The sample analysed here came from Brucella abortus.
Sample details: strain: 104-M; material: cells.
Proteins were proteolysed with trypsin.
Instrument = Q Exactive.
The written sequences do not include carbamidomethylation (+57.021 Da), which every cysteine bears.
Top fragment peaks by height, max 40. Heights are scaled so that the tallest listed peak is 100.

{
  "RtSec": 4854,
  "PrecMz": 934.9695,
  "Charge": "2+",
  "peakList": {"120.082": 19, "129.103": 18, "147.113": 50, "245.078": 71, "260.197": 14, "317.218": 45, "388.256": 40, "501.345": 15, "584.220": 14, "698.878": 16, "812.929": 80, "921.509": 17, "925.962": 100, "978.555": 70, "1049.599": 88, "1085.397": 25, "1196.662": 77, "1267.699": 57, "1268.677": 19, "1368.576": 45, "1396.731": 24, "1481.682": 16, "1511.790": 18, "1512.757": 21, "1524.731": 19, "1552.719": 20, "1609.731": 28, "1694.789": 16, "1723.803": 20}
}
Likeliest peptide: EDIDEAFAGDIVALAGLK, carrying a sodium ion in place of a proton (+21.982 Da) at an undetermined site
Conf.: 90%
Observed mass: 1867.924 Da
Ions assigned:
120.082  Imm-F
129.103  y1-H2O
147.113  y1
245.078  b2
260.197  y2
317.218  y3
388.256  y4
501.345  y5
584.220  b5-H2O
698.878  y14²⁺
812.929  y16²⁺
925.962  parent-H2O²⁺
978.555  y10
1049.599  y11
1085.397  b10
1196.662  y12
1267.699  y13
1368.576  b13
1396.731  y14
1481.682  b14
1511.790  y15
1552.719  b15
1609.731  b16